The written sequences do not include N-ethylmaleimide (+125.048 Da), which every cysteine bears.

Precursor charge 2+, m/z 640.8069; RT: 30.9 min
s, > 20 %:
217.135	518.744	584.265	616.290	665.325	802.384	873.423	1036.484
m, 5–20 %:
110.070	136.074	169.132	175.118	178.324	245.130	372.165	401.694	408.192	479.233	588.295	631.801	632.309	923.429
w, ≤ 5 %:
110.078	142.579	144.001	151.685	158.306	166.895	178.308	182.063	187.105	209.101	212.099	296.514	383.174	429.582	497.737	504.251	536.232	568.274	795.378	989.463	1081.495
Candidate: LMYAHPYTER 0.99
PTMs: none | Matched intensity: 80% | Bonds covered: 7 of 9 | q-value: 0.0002 | Stretches of unproven order: Y7-E9
Labelled peaks: Imm-H (110.070), Imm-Y (136.074), y1+ (175.118), internal AH (209.101), a2+ (217.135), b2+ (245.130), internal YAH (372.165), y6++ (401.694), b3+ (408.192), b4+ (479.233), y8++ (518.744), y4+ (568.274), y9++ (584.265), a5+ (588.295), b5+ (616.290), precursor-H2O++ (631.801), y5+ (665.325), y6+ (802.384), y7+ (873.423), y8+ (1036.484)

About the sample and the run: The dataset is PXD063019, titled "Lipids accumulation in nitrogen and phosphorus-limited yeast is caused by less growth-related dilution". Species in the dataset: Yarrowia lipolytica and Rhodotorula toruloides. Sample details: strain: IFO0880; material: cells; method: label-free data-dependent acquisition, Orbitrap Fusion Lumos. The proteins had been digested by trypsin. Acquired with HCD fragmentation.